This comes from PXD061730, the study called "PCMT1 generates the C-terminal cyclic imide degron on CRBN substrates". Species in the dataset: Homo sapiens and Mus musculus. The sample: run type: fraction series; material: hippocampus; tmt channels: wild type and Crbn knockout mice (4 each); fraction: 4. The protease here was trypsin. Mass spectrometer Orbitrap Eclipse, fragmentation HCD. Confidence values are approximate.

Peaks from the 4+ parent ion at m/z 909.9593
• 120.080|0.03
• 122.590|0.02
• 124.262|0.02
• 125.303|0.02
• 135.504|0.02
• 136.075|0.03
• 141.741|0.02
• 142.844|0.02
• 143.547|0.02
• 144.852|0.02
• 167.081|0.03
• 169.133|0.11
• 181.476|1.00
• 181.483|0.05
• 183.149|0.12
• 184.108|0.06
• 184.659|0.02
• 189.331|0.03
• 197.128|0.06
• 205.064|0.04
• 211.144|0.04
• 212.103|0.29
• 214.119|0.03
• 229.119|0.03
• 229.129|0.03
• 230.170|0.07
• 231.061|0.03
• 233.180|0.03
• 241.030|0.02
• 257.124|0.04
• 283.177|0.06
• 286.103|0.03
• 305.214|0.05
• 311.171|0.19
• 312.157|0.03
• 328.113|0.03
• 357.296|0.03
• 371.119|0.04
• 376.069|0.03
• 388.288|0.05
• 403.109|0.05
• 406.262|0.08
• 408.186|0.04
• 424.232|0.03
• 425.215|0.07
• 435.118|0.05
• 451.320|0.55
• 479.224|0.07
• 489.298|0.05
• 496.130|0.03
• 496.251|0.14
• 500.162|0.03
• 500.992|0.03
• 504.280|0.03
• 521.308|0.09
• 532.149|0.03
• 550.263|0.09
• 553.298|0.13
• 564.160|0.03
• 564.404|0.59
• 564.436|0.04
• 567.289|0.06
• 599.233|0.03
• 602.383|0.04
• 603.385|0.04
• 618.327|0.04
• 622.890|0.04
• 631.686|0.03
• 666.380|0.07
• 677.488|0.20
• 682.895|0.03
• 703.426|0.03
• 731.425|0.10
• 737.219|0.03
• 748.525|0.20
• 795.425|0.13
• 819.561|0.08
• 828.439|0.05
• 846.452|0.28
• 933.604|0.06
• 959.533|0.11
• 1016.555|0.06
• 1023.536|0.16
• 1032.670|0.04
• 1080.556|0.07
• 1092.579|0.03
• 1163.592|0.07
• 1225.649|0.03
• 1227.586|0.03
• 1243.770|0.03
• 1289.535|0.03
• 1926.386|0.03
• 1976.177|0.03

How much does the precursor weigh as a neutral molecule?
It is 3635.808 Da, since (m/z − 1.00728) × 4 gives that value.

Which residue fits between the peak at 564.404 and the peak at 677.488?
The two peaks differ by 113.084; this matches leucine or isoleucine (L/I), residue mass 113.084.

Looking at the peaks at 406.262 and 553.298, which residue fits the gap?
Taking the difference yields 147.036, in agreement with methionine (M) with oxidation, residue mass 147.035.

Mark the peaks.
y2: 564.40
y1: 451.32
b5-CH4SO: 846.45
y3: 677.49
y4: 748.53
int PNV: 311.17
b6: 1023.54
int PNVNA: 496.25
b4: 795.43
b2: 553.30
b6-CH4SO: 959.53
b4-CH4SO: 731.43
int PLPNV: 521.31
b1: 406.26
y5: 819.56
b3: 666.38
int PNVN: 425.22
b7: 1080.56
b8-CH4SO: 1163.59
y6: 933.60
int PNVNAA: 567.29
b7-CH4SO: 1016.56
b2-CH4SO: 489.30
tag ion: 305.21
int GDDD: 403.11
int NAA: 257.12
y7: 1032.67
b3-CH4SO: 602.38
y9: 1243.77
int DPV: 312.16
b8: 1227.59
int DDP: 328.11

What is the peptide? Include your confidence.
(tmtpro)-TM(ox)LEDLGM(ox)DNEGDDDPVPLPNVNAAILK(tmtpro)
Reliability: 99%
Alternatives: none close

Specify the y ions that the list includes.
y1, y2, y3, y4, y5, y6, y7 and y9.

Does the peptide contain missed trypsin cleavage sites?
It has none.

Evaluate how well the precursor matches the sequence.
We calculate m/z 909.9622, so the error is -3.2 ppm.

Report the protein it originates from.
S-phase kinase-associated protein 1 (Skp1, Q3TL58, Mus musculus), residues 29 to 56.